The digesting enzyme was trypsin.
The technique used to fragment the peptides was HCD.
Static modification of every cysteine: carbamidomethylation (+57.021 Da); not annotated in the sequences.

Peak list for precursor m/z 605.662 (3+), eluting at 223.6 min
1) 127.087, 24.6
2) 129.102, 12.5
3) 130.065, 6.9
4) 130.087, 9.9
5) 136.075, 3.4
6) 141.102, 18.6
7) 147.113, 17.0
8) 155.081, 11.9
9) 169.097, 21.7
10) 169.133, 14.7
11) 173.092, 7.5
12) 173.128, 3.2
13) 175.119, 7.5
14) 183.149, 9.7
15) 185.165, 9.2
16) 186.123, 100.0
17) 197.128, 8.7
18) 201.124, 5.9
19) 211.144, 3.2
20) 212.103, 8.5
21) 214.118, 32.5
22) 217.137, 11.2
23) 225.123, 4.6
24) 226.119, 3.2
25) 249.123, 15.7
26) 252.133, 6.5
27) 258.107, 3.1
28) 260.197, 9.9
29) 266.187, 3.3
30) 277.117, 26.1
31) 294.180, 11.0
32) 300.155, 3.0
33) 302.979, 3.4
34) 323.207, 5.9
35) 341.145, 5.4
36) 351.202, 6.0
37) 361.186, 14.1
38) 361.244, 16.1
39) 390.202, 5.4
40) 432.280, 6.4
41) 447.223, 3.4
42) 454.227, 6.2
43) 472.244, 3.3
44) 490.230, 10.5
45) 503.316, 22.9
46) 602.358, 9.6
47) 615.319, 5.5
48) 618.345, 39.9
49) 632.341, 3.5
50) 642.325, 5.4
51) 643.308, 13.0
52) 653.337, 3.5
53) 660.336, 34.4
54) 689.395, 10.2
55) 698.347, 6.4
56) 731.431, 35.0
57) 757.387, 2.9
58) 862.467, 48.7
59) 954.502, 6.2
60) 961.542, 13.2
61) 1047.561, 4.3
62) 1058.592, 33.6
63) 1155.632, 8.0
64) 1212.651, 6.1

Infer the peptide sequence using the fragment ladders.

Taking the precursor at m/z 605.662 with its charge of 3+, we get a neutral mass of 1813.964 Da.

y-ion ladder, read starting at the C-terminus, from H2O plus a proton (19.018):
y1 147.113: +128.095 = K
y2 260.197: +113.084 = L/I
y3 361.244: +101.047 = T
y4 432.280: +71.036 = A
y5 503.316: +71.036 = A
y6 618.345: +115.029 = D
y7 731.431: +113.086 = L/I
y8 862.467: +131.036 = M
y9 961.542: +99.075 = V
y10 1058.592: +97.050 = P
y11 1155.632: +97.040 = P
y12 1212.651: +57.019 = G
The last y ion falls 602.32 short of MH+, which corresponds to an unread stretch

Reading from the N-terminal end, the b series starts at a proton (1.007):
b2 214.118: +213.111 = a mass that would fit G + R, or N + V
b3 361.186: +147.068 = F
b4 490.230: +129.044 = E
b6 660.336: +170.106 = a mass that would fit A + V, or G + L/I
b7 757.387: +97.051 = P

Joining the ladders at b 490.230 and y 1212.651: 113.10 = L/I

Together the steps give [213.111]FELGPPVMLDAATLK, with each open stretch written as its mass. Mass does not tell L from I, so L stands for either.

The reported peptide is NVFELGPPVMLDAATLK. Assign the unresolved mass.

NV weighs 213.111, for the gap of 213.111.
Its calculated mass is 1813.965 Da, and the precursor gives 1813.964.

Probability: 99%
Annotation:
186.123 a2
862.467 y8
618.345 y6
731.431 y7
660.336 b6
1058.592 y10
214.118 b2
277.117 int FE
127.087 int GP-CO
503.316 y5
147.113 y1
361.244 y3
249.123 int FE-CO
169.133 int PV-CO
361.186 b3
961.542 y9
643.308 b6-NH3
129.102 y1-H2O
155.081 int GP
294.180 int PPV
490.230 b4
130.087 y1-NH3
260.197 y2
197.128 int PV
1155.632 y11
173.092 int AT
252.133 int GPP
432.280 y4
1212.651 y12
351.202 int GPPV
642.325 b6-H2O
390.202 int FEL
632.341 a6
447.223 int FELG
258.107 int DAA
300.155 int ELG
757.387 b7